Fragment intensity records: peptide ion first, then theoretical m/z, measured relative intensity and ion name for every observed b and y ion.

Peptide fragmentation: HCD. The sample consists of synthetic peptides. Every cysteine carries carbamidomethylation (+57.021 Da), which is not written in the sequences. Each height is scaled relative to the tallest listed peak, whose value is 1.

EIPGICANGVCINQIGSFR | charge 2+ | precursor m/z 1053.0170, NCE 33
175.119  0.10 "y1"
243.134  0.07 "b2"
322.187  0.06 "y2"
397.208  0.06 "b4"
409.219  0.07 "y3"
466.241  0.35 "y4"
579.325  0.14 "y5"
707.383  0.10 "y6"
741.360  0.07 "b7"
821.426  0.27 "y7"
931.954  1.00 "y17^2"
934.510  0.16 "y8"
988.496  0.02 "y18^2"
1094.541  0.60 "y9"
1193.609  0.10 "y10"
1250.631  0.39 "y11"
1364.674  0.28 "y12"
1435.711  0.19 "y13"
1595.742  0.16 "y14"

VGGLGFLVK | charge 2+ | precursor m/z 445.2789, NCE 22
147.113  0.06 "y1"
157.097  0.24 "b2"
214.119  0.09 "b3"
246.181  0.03 "y2"
327.203  0.05 "b4"
359.265  0.02 "y3"
367.234  0.01 "y7^2"
395.745  0.01 "y8^2"
506.334  0.02 "y4"
563.355  0.29 "y5"
644.377  0.03 "b7"
676.439  0.05 "y6"
733.461  0.45 "y7"
743.445  0.02 "b8"
790.482  1.00 "y8"

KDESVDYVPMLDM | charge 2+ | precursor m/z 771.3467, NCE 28
150.058  0.14 "y1"
244.129  0.02 "b2"
265.085  0.31 "y2"
373.172  0.02 "b3"
378.169  0.14 "y3"
468.719  0.04 "b8^2"
509.210  0.02 "y4"
517.245  0.10 "b9^2"
559.272  0.09 "b5"
582.766  0.02 "b10^2"
606.263  0.89 "y5"
674.299  0.08 "b6"
705.331  0.08 "y6"
837.362  0.18 "b7"
936.431  1.00 "b8"
1033.484  0.01 "b9"
1164.524  0.19 "b10"
1277.608  0.09 "b11"
1392.635  0.02 "b12"

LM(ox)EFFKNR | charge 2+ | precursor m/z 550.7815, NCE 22
175.119  0.13 "y1"
261.127  0.37 "b2"
289.162  0.16 "y2"
390.169  0.25 "b3"
417.257  0.18 "y3"
420.722  0.15 "y6^2"
494.239  0.73 "y7^2"
537.238  0.13 "b4"
564.325  0.30 "y4"
684.306  0.07 "b5"
711.394  0.40 "y5"
840.436  1.00 "y6"
926.444  0.05 "b7"
987.472  0.05 "y7"

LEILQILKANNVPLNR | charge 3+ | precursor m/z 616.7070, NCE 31
175.119  0.04 "y1"
243.134  0.94 "b2"
250.153  0.10 "y4^2"
289.162  0.02 "y2"
356.218  0.33 "b3"
402.246  0.03 "y3"
469.302  0.06 "b4"
499.299  1.00 "y4"
513.296  0.15 "y9^2"
568.856  0.01 "b10^2"
569.838  0.16 "y10^2"
597.361  0.05 "b5"
598.367  0.09 "y5"
625.877  0.03 "b11^2"
626.380  0.19 "y11^2"
690.410  0.27 "y12^2"
710.445  0.04 "b6"
712.410  0.05 "y6"
746.952  0.32 "y13^2"
803.494  0.25 "y14^2"
823.529  0.01 "b7"
826.453  0.07 "y7"
868.015  0.07 "y15^2"
897.490  0.14 "y8"
1025.585  0.07 "y9"
1138.669  0.05 "y10"
1250.747  0.02 "b11"
1251.753  0.03 "y11"

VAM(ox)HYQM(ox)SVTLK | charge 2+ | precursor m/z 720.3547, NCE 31
147.113  1.00 "y1"
171.113  0.41 "b2"
260.197  0.69 "y2"
318.148  0.38 "b3"
361.245  0.97 "y3"
447.186  0.07 "b7^2"
455.207  0.38 "b4"
460.313  0.14 "y4"
490.702  0.24 "b8^2"
547.345  0.17 "y5"
561.784  0.79 "y9^2"
590.760  0.21 "b10^2"
618.270  0.34 "b5"
635.302  0.52 "y10^2"
670.820  0.34 "y11^2"
694.380  0.24 "y6"
746.329  0.24 "b6"
822.439  0.41 "y7"
893.364  0.17 "b7"
980.396  0.24 "b8"
985.502  0.86 "y8"
1079.465  0.10 "b9"
1122.561  0.31 "y9"
1180.513  0.10 "b10"

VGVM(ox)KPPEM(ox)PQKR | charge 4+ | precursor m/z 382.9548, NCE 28
157.097  0.23 "b2"
175.119  0.06 "y1"
256.166  0.02 "b3"
264.666  0.07 "y4^2"
303.214  0.02 "y2"
333.508  0.06 "y8^3"
338.184  0.07 "y5^2"
403.201  0.02 "b4"
425.218  0.17 "y10^3"
431.272  0.02 "y3"
451.232  0.17 "y7^2"
452.233  0.03 "b12^3"
458.241  0.11 "y11^3"
477.248  0.29 "y12^3"
499.758  1.00 "y8^2"
528.325  0.30 "y4"
563.805  0.26 "y9^2"
637.323  0.45 "y10^2"
675.361  0.04 "y5"
804.403  0.02 "y6"
901.456  0.05 "y7"
998.509  0.16 "y8"

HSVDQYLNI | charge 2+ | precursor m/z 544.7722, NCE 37
132.102  0.15 "y1"
225.098  0.35 "b2"
246.145  0.23 "y2"
284.130  0.03 "b5^2"
324.167  0.14 "b3"
439.194  0.35 "b4"
567.252  1.00 "b5"
730.315  0.67 "b6"
843.400  0.10 "b7"
957.442  0.04 "b8"